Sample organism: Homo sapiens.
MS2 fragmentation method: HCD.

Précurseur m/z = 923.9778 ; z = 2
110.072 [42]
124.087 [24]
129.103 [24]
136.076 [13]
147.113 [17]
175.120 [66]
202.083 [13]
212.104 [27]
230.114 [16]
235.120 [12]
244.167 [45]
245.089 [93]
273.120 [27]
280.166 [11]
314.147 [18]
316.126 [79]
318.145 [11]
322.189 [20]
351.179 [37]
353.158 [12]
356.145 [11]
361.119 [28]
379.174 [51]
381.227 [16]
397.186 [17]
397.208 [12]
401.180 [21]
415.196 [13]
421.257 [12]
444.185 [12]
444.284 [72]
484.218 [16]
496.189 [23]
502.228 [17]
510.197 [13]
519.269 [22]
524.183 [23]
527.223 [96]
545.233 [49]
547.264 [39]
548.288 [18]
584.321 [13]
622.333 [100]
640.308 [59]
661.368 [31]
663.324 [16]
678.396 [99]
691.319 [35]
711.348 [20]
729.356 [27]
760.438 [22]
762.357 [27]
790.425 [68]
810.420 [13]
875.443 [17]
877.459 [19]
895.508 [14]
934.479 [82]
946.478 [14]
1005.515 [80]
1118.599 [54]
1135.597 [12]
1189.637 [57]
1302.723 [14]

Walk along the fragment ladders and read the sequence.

Given a precursor m/z of 923.9778 and a charge of 2+, the neutral mass equals 1845.941 Da.

With water plus a proton (19.018) as the starting point, the y ladder from the C-terminus reads:
y1 147.113: +128.095 = K
y2 244.167: +97.054 = P
y3 381.227: +137.060 = H
y(n) 622.333: +241.106 = a stretch of undetermined residues
y(n) 790.425: +168.092 = a gap, perhaps A + P
y(n) 877.459: +87.034 = S
y(n) 934.479: +57.020 = G
y(n) 1005.515: +71.036 = A
y(n) 1118.599: +113.084 = L/I
y(n) 1189.637: +71.038 = A
y(n) 1302.723: +113.086 = L/I
From the last y ion to the intact peptide (MH+): 544.23 = a stretch of undetermined residues

b ions in order from the N-terminus, measured from a proton (1.007):
b(n) 245.089: +244.082 = a gap, perhaps D + E, or M(+15.99) + P
b(n) 316.126: +71.037 = A
b(n) 444.185: +128.059 = Q
b(n) 545.233: +101.048 = T
b(n) 729.356: +184.123 = a gap, perhaps A + L/I

What the steps support is <gap 244.082>AQTLALAGS<gap 168.092><gap 241.106>HPK; they leave the rest open. L = Leu or Ile.

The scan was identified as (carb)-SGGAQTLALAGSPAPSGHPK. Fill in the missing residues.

244.082 Da is (carb)-SGG, whose residues add up to 244.081.
168.092 Da is PA, whose residues add up to 168.090.
241.106 Da is PSG, whose residues add up to 241.106.
Its calculated mass is 1845.933 Da, and the precursor gives 1845.941.

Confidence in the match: secure, 99%
Labelled peaks: [(110.072, "imm H"), (129.103, "y1-H2O"), (147.113, "y1"), (212.104, "int(QT-H2O)"), (230.114, "int(QT)"), (235.120, "int(HP)"), (244.167, "y2"), (245.089, "b3"), (314.147, "int(GGAQ)"), (316.126, "b4"), (379.174, "int(PSGH)"), (381.227, "y3"), (444.185, "b5"), (527.223, "b6-H2O"), (545.233, "b6"), (547.264, "int(PAPSGH)"), (622.333, "y6"), (640.308, "b7-H2O"), (711.348, "b8-H2O"), (729.356, "b8"), (790.425, "y8"), (877.459, "y9"), (934.479, "y10"), (1005.515, "y11"), (1118.599, "y12"), (1189.637, "y13"), (1302.723, "y14")]